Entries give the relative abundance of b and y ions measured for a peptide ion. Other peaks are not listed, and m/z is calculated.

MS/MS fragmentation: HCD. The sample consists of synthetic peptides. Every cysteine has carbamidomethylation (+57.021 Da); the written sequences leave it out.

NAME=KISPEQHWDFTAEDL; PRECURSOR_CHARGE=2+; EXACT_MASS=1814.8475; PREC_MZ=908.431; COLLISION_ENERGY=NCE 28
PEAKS
132.102 [111] [y1]; 242.186 [166] [b2]; 247.129 [278] [y2]; 329.218 [222] [b3]; 376.171 [111] [y3]
447.209 [111] [y4]; 548.256 [166] [y5]; 561.272 [222] [b9 2+]; 634.807 [222] [b10 2+]; 683.372 [111] [b6]
685.330 [333] [b11 2+]; 720.849 [555] [b12 2+]; 785.370 [611] [b13 2+]; 842.884 [999] [b14 2+]; 1006.510 [166] [b8]
1121.537 [278] [b9]; 1268.606 [166] [b10]

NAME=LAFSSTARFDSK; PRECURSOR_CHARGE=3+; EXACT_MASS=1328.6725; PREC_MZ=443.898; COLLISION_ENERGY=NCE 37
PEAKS
147.113 [330] [y1]; 185.128 [390] [b2]; 234.145 [999] [y2]; 349.172 [50] [y3]; 412.717 [40] [y7 2+]
456.233 [90] [y8 2+]; 496.240 [50] [y4]; 499.749 [190] [y9 2+]; 573.283 [110] [y10 2+]; 592.291 [10] [b11 2+]
608.801 [20] [y11 2+]; 652.341 [80] [y5]; 723.378 [180] [y6]; 824.426 [320] [y7]; 911.458 [679] [y8]
998.490 [949] [y9]

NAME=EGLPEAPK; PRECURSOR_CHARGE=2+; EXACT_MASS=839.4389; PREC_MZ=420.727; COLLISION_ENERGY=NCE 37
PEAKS
147.113 [210] [y1]; 187.071 [210] [b2]; 244.166 [999] [y2]; 271.153 [390] [y5 2+]; 315.203 [460] [y3]
444.245 [180] [y4]; 541.298 [529] [y5]; 654.382 [10] [y6]; 711.404 [20] [y7]

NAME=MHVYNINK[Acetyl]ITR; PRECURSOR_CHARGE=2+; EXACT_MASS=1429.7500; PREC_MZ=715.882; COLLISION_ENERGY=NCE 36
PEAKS
175.119 [70] [y1]; 269.107 [999] [b2]; 276.167 [30] [y2]; 368.175 [340] [b3]; 389.251 [20] [y3]
531.238 [10] [b4]; 559.356 [30] [y4]; 645.281 [20] [b5]; 650.362 [40] [y10 2+]; 673.399 [100] [y5]
786.483 [90] [y6]; 900.526 [190] [y7]; 1063.589 [739] [y8]; 1162.658 [599] [y9]

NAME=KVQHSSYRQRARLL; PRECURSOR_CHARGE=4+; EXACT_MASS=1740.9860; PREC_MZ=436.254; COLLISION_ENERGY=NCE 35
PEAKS
132.102 [10] [y1]; 228.171 [20] [b2]; 378.746 [10] [y6 2+]; 417.242 [60] [y10 3+]; 424.230 [20] [b10 3+]
462.929 [310] [y11 3+]; 472.324 [20] [y4]; 499.943 [480] [b12 3+]; 505.615 [649] [y12 3+]; 538.328 [20] [y8 2+]
538.638 [999] [y13 3+]; 581.844 [20] [y9 2+]; 625.360 [90] [y10 2+]; 693.889 [100] [y11 2+]; 749.411 [30] [b12 2+]
757.919 [10] [y12 2+]

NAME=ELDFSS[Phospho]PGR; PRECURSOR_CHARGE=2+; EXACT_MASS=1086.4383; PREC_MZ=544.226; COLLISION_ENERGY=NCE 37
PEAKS
175.119 [509] [y1]; 243.134 [110] [b2]; 329.193 [999] [y3]; 358.161 [50] [b3]; 496.192 [80] [y4]
583.224 [220] [y5]; 845.319 [130] [y7]

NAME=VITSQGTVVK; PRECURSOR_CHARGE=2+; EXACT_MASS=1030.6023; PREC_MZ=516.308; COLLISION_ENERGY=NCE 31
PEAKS
147.113 [50] [y1]; 213.160 [250] [b2]; 246.181 [40] [y2]; 314.207 [40] [b3]; 345.250 [30] [y3]
410.232 [30] [y8 2+]; 446.297 [20] [y4]; 503.319 [110] [y5]; 631.377 [100] [y6]; 718.409 [210] [y7]
819.457 [999] [y8]; 932.541 [80] [y9]

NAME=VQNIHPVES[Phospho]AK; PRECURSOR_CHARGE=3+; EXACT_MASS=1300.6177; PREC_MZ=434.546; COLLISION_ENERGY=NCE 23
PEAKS
147.113 [110] [y1]; 218.150 [100] [y2]; 228.134 [420] [b2]; 296.664 [80] [b5 2+]; 342.177 [70] [b3]
355.660 [230] [y6 2+]; 424.189 [200] [y7 2+]; 480.731 [110] [y8 2+]; 537.753 [999] [y9 2+]; 592.320 [120] [b5]
601.782 [569] [y10 2+]; 710.312 [390] [y6]; 847.371 [90] [y7]

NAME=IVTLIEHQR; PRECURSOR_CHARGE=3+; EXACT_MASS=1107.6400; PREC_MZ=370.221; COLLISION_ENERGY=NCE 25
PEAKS
175.119 [60] [y1]; 213.160 [190] [b2]; 220.622 [50] [y3 2+]; 285.143 [30] [y4 2+]; 303.178 [120] [y2]
314.207 [40] [b3]; 341.685 [420] [y5 2+]; 398.227 [340] [y6 2+]; 440.236 [380] [y3]; 448.751 [999] [y7 2+]
498.285 [380] [y8 2+]; 569.279 [649] [y4]; 682.363 [869] [y5]; 795.447 [170] [y6]; 896.495 [40] [y7]

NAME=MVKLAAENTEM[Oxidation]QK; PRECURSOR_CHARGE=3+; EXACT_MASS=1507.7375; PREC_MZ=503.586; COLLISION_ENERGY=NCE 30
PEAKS
147.113 [310] [y1]; 231.116 [490] [b2]; 272.170 [30] [b5 2+]; 275.171 [190] [y2]; 307.688 [160] [b6 2+]
326.652 [220] [y5 2+]; 359.211 [110] [b3]; 372.210 [90] [b7 2+]; 383.674 [60] [y6 2+]; 422.207 [689] [y3]
429.231 [60] [b8 2+]; 472.295 [210] [b4]; 479.755 [60] [b9 2+]; 483.713 [30] [y8 2+]; 543.332 [370] [b5]
551.249 [999] [y4]; 614.369 [509] [b6]; 639.822 [679] [y11 2+]; 652.297 [969] [y5]; 681.823 [80] [b12 2+]
689.356 [380] [y12 2+]; 743.412 [330] [b7]; 766.340 [809] [y6]; 857.455 [140] [b8]; 895.383 [130] [y7]
966.420 [70] [y8]; 1037.457 [150] [y9]; 1087.545 [50] [b10]; 1150.541 [140] [y10]

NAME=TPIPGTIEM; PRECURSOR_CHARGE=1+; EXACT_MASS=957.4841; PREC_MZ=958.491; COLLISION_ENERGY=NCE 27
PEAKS
199.108 [20] [b2]; 312.192 [40] [b3]; 409.245 [20] [b4]; 466.266 [20] [b5]; 567.314 [50] [b6]
647.307 [999] [y6]; 680.398 [70] [b7]; 760.391 [70] [y7]; 809.440 [50] [b8]; 857.444 [20] [y8]

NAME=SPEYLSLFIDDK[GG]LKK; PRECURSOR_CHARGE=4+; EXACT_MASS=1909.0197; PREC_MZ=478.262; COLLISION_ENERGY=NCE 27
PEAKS
147.113 [80] [y1]; 185.092 [40] [b2]; 275.208 [20] [y2]; 314.135 [90] [b3]; 315.719 [10] [y4 2+]
373.232 [30] [y5 2+]; 374.217 [80] [y8 3+]; 388.292 [10] [y3]; 411.912 [20] [y9 3+]; 430.745 [190] [y6 2+]
477.198 [170] [b4]; 487.287 [509] [y7 2+]; 560.822 [999] [y8 2+]; 590.282 [120] [b5]; 617.364 [220] [y9 2+]
630.430 [70] [y4]; 660.880 [200] [y10 2+]; 677.314 [140] [b6]; 745.457 [50] [y5]; 790.398 [40] [b7]
860.484 [250] [y6]; 973.568 [80] [y7]; 1120.636 [20] [y8]

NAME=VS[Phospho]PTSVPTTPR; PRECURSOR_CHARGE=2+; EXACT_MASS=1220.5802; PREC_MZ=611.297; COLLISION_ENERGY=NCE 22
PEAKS
267.074 [150] [b2]; 272.172 [60] [y2]; 373.219 [20] [y3]; 465.174 [20] [b4]; 474.267 [20] [y4]
478.264 [539] [y9 2+]; 552.207 [20] [b5]; 561.763 [70] [y10 2+]; 571.320 [999] [y5]; 651.275 [70] [b6]
670.388 [130] [y6]; 757.420 [140] [y7]; 858.468 [30] [y8]; 955.521 [220] [y9]